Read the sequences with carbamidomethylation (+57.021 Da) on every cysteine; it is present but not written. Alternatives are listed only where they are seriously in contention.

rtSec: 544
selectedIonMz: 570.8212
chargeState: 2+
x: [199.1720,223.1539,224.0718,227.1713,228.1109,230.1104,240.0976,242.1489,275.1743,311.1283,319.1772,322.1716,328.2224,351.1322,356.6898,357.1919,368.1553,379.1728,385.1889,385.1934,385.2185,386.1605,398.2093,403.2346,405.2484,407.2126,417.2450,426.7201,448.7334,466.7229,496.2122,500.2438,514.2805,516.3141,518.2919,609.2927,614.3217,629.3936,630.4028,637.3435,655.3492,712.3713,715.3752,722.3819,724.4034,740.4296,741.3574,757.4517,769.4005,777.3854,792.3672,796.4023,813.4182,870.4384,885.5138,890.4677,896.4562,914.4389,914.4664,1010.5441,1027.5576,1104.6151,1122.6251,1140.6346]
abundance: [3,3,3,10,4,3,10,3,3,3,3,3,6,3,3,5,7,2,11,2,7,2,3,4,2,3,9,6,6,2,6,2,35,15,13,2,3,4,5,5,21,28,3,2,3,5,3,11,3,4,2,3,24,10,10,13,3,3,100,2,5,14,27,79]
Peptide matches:
- ILTTGHTIER: very high
Modified residues: none
Theoretical neutral mass: 1139.6299 Da
Precursor mass error: -1.8 ppm
Share of listed intensity explained: 58%
Source protein: Actin-related protein 4 (ARP4, P80428)
Protein's organism: Saccharomyces cerevisiae
Order not shown by the fragments: I8-R10
Identified fragments: y5-18^2 319.18, b3 328.22, y6^2 356.69, y7-18^2 398.21, y7^2 407.21, y3 417.25, y8-18^2 448.73, y9^2 514.28, y4 518.29, y5-18 637.34, y5 655.35, y6 712.37, b7 724.40, y7 813.42, y8-18 896.46, y8 914.47, y9 1027.56, precursor 1140.63

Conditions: The sample comes from Saccharomyces cerevisiae. Vacuoles were isolated from wild-type and vps35 deletion Saccharomyces cerevisiae grown to stationary phase and analysed by label-free proteomics. The aim was to identify retromer cargoes that accumulate in vacuoles when the retromer subunit Vps35 is missing. Recorded for this sample: strain: BY4741; material: isolated vacuoles; genotype: vps35 deletion; time: stationary phase. The digest was prepared with trypsin. Acquired on timsTOF Pro.